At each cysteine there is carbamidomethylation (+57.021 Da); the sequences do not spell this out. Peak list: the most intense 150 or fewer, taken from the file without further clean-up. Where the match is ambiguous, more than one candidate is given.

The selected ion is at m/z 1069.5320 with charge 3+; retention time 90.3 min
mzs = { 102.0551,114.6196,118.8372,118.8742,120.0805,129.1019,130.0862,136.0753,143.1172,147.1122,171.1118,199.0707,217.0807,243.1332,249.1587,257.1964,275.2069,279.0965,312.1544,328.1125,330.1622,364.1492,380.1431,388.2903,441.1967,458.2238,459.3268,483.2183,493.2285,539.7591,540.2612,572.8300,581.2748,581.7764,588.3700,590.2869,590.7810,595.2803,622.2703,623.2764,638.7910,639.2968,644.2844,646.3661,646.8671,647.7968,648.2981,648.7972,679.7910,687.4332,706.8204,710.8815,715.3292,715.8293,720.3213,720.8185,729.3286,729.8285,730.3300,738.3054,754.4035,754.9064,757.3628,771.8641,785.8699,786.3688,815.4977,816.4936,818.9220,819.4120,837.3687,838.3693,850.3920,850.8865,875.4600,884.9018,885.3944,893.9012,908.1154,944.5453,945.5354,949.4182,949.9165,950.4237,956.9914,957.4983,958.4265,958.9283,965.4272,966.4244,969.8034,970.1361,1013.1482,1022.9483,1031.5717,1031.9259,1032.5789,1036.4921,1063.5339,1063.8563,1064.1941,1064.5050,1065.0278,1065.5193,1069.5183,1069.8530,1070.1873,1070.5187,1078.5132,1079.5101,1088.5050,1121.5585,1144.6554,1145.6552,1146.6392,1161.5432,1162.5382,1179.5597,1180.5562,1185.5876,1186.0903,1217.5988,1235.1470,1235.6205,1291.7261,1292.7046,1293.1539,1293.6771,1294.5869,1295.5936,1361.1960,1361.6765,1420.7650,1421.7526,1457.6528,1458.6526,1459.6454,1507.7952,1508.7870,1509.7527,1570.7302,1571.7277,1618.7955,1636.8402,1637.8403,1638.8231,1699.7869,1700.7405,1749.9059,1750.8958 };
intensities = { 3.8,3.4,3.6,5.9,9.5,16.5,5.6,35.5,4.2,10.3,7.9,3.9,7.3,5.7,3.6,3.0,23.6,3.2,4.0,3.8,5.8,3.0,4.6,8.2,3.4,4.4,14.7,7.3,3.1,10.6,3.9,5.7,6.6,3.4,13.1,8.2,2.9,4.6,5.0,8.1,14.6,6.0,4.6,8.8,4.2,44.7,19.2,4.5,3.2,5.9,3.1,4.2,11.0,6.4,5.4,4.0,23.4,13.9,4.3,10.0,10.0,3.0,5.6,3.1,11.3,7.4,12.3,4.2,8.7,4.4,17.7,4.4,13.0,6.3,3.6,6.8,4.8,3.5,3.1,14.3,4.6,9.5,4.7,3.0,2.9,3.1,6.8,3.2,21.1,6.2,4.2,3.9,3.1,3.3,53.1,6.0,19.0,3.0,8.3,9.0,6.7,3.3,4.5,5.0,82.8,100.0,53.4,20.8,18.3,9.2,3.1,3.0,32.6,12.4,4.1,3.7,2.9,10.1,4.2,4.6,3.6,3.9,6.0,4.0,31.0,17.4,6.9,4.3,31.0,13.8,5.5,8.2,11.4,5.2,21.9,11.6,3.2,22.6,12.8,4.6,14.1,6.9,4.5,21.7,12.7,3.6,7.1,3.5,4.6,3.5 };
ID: VAEDAHDVQLTDYIESEFLSEQVEAIKK (confidence 0.99)
PTMs: none; Elemental formula: C141H220N34O51; Theoretical neutral mass: 3205.5667 Da; Error: +2.3 ppm; Share of listed intensity explained: 69%; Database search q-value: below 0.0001; Protein: Ferritin (AXG93_4019s1050, A0A176WMX0); Species: Marchantia polymorpha; Neutral mass: 3205.574 Da; Order taken from the database: V1-A2, E3-A5
Interpreted peaks:
102.0551	imm(E)
120.0805	imm(F)
129.1019	y1-H2O
130.0862	y1-NH3
136.0753	imm(Y)
143.1172	a2
147.1122	y1
171.1118	b2
199.0707	int TD-H2O
217.0807	int TD
243.1332	int IE
257.1964	y2-H2O
275.2069	y2
279.0965	int DY
312.1544	int LTD-H2O
330.1622	int LTD
364.1492	int SEF
380.1431	int TDY
388.2903	y3
458.2238	int QLTD
459.3268	y4
483.2183	b9²⁺
493.2285	int LTDY
539.7591	b10²⁺
540.2612	b10²⁺+i
572.8300	y10²⁺
581.2748	b11-H2O²⁺
581.7764	b11-H2O²⁺+i
588.3700	y5
590.2869	b11²⁺
595.2803	a6
623.2764	b6
638.7910	b12-H2O²⁺
639.2968	b12-H2O²⁺+i
646.3661	y11²⁺
646.8671	y11²⁺+i
647.7968	b12²⁺
648.2981	b12²⁺+i
648.7972	b12²⁺+2i
687.4332	y6
710.8815	y12²⁺
720.3213	b13-H2O²⁺
720.8185	b13-H2O²⁺+i
729.3286	b13²⁺
729.8285	b13²⁺+i
730.3300	b13²⁺+2i
738.3054	b7
754.4035	y13²⁺
754.9064	y13²⁺+i
785.8699	b14²⁺
786.3688	b14²⁺+i
815.4977	y7
816.4936	y7+i
818.9220	y14²⁺
837.3687	b8
838.3693	b8+i
850.3920	b15²⁺
850.8865	b15²⁺+i
875.4600	y15²⁺
884.9018	b16-H2O²⁺
893.9012	b16²⁺
944.5453	y8
949.4182	b17-H2O²⁺
949.9165	b17-H2O²⁺+i
950.4237	b17-H2O²⁺+2i
956.9914	y16²⁺
957.4983	y16²⁺+i
958.4265	b17²⁺
958.9283	b17²⁺+i
965.4272	b9
966.4244	b9+i
1022.9483	b18-H2O²⁺
1031.5717	y9
1032.5789	y9+i
1063.5339	p-H2O³⁺
1065.0278	y18²⁺
1078.5132	b10
1079.5101	b10+i
1088.5050	b19²⁺
1144.6554	y10
1145.6552	y10+i
1161.5432	b11-H2O
1162.5382	b11-H2O+i
1179.5597	b11
1180.5562	b11+i
1235.1470	y21²⁺
1291.7261	y11
1294.5869	b12
1295.5936	b12+i
1361.1960	y23²⁺
1420.7650	y12
1457.6528	b13
1458.6526	b13+i
1459.6454	b13+2i
1507.7952	y13
1508.7870	y13+i
1570.7302	b14
1571.7277	b14+i
1636.8402	y14
1637.8403	y14+i
1699.7869	b15
1749.9059	y15
1750.8958	y15+i

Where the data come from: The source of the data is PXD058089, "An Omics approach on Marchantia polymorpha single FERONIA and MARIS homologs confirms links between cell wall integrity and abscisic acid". The sample was prepared from Marchantia polymorpha. Sample conditions: run type: fraction series; material: thallus with rhizoids; pooled conditions: Tak-1, Tak-2, Mpfer-1, Mpmri-1; extract: strong cation exchange fractionation; fraction: SCX fraction 8. The sample was digested using trypsin. Setup: Q Exactive Plus, HCD.